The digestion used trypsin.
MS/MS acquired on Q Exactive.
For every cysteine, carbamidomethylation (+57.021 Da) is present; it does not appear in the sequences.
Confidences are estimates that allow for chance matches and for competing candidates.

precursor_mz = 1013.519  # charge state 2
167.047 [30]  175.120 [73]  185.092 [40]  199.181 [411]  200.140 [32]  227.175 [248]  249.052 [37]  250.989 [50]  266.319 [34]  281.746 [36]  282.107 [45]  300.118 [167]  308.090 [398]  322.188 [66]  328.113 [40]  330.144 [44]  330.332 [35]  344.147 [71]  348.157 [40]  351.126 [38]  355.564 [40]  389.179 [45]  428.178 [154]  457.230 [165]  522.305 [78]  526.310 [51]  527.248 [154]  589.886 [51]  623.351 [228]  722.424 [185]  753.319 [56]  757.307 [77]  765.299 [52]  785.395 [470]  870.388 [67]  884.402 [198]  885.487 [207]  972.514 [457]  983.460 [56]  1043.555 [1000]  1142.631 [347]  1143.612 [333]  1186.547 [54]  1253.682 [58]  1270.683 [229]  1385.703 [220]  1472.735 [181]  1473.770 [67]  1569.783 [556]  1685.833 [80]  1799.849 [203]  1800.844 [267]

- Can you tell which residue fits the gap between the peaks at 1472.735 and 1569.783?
  The gap comes to 97.048. The residue that fits is proline (P), residue mass 97.053.

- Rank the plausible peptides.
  {"IIDDPSDQVASYVTSLFR": "high, 90%"}

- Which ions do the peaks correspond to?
  - y(9), 1043.555
- y(14), 1569.783
- y(14)²⁺, 785.395
- y(8), 972.514
- a(2), 199.181
- y(10), 1142.631
- y(16) 13C, 1800.844
- b(2), 227.175
- y(11), 1270.683
- y(5), 623.351
- y(12), 1385.703
- y(7), 885.487
- y(16), 1799.849
- b(8), 884.402
- y(6), 722.424
- y(13), 1472.735
- internal DPS, 300.118
- b(4), 457.230
- internal PSDQ, 428.178
- internal PSDQV, 527.248
- y(4), 522.305
- y(1), 175.120
- internal IDD, 344.147
- y(2), 322.188
- b(9), 983.460
- internal DPS-H2O, 282.107
- internal PS, 185.092
- internal DDP, 328.113

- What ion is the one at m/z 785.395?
  m/z 785.395 corresponds to y(14)²⁺, i.e. the last 14 residues (PSDQVASYVTSLFR), charge 2+.

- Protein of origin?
  Hemelipoglycoprotein, putative (IscW_ISCW021709, B7Q406, Ixodes scapularis), residues 602 to 619.